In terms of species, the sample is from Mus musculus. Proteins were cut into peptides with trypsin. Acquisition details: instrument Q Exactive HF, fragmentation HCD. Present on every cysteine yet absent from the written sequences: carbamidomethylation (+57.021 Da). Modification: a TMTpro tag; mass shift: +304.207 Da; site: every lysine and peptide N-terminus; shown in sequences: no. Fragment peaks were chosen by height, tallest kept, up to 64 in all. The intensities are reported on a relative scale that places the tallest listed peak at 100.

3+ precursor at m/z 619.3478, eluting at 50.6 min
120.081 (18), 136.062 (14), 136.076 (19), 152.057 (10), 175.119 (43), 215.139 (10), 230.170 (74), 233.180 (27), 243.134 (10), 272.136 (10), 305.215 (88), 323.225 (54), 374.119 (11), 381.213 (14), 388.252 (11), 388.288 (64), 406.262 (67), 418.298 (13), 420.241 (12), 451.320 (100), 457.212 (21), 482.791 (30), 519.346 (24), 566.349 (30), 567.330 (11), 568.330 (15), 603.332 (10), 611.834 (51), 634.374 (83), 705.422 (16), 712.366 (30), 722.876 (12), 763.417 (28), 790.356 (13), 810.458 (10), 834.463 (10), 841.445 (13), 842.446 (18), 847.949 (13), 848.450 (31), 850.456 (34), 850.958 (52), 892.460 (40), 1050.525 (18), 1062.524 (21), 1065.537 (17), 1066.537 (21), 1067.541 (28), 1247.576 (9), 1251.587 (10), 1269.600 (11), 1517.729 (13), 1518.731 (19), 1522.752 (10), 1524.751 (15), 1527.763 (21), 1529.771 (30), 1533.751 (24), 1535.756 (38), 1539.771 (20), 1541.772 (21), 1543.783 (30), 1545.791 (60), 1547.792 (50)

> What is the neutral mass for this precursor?
(m/z − 1.00728) × 3 = 1855.022 Da.

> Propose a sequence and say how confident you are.
TIDEELERDK
ID confidence: confident
Could also be: none found

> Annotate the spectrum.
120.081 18 none
136.062 14 none
136.076 19 none
152.057 10 none
175.119 43 none
215.139 10 none
230.170 74 none
233.180 27 none
243.134 10 none
272.136 10 none
305.215 88 cleaved tag
323.225 54 none
374.119 11 internal-DEE
381.213 14 none
388.252 11 none
388.288 64 none
406.262 67 b1
418.298 13 none
420.241 12 none
451.320 100 y1
457.212 21 none
482.791 30 y5²⁺
519.346 24 b2
566.349 30 y2
567.330 11 none
568.330 15 none
603.332 10 none
611.834 51 y7²⁺
634.374 83 b3
705.422 16 y3-NH3
712.366 30 none
722.876 12 none
763.417 28 b4
790.356 13 none
810.458 10 none
834.463 10 y4-NH3
841.445 13 none
842.446 18 none
847.949 13 none
848.450 31 none
850.456 34 none
850.958 52 none
892.460 40 b5
1050.525 18 none
1062.524 21 none
1065.537 17 none
1066.537 21 none
1067.541 28 none
1247.576 9 none
1251.587 10 none
1269.600 11 none
1517.729 13 none
1518.731 19 none
1522.752 10 none
1524.751 15 none
1527.763 21 none
1529.771 30 none
1533.751 24 none
1535.756 38 none
1539.771 20 none
1541.772 21 none
1543.783 30 none
1545.791 60 none
1547.792 50 none

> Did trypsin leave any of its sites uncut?
The number of missed sites is 1: after R8.